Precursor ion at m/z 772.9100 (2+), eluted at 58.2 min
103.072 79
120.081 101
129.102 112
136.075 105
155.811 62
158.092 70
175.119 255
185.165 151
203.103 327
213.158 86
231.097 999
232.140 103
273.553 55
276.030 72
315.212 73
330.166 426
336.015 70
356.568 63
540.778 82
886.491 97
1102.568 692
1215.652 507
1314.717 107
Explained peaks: 158.092 = y1-NH3 | 175.119 = y1 | 185.165 = internal VL-CO | 203.103 = a2 | 213.158 = internal VL | 231.097 = b2 | 330.166 = b3 | 886.491 = y7 | 1102.568 = y9 | 1215.652 = y10 | 1314.717 = y11
Peptide matches:
#1 TEVLSEDLLQIER, 90%
PTMs: none | Molecular formula: C66H113N17O25 | Share of listed intensity explained: 79% | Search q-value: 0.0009 | Protein: Rho GTPase-activating protein 17 (ARHGAP17, Q68EM7) | Residues: 22-34 | Taxon: Homo sapiens | Order not shown by the fragments: T1-E2, S5-E6, D7-E12

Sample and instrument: This one is from Homo sapiens. Biopsies homogenised in RIPA with inhibitors; pools of five per outcome separated by SDS-PAGE, lanes cut into horizontal slices, in-gel reduction, alkylation and trypsin digestion; nano-UHPLC-MS/MS on Q Exactive HF, label-free. Sample conditions: run type: fraction series; material: kidney cortex biopsy, pooled; fraction: gel slice 07. Proteins were cut into peptides with trypsin. MS used: Q Exactive HF.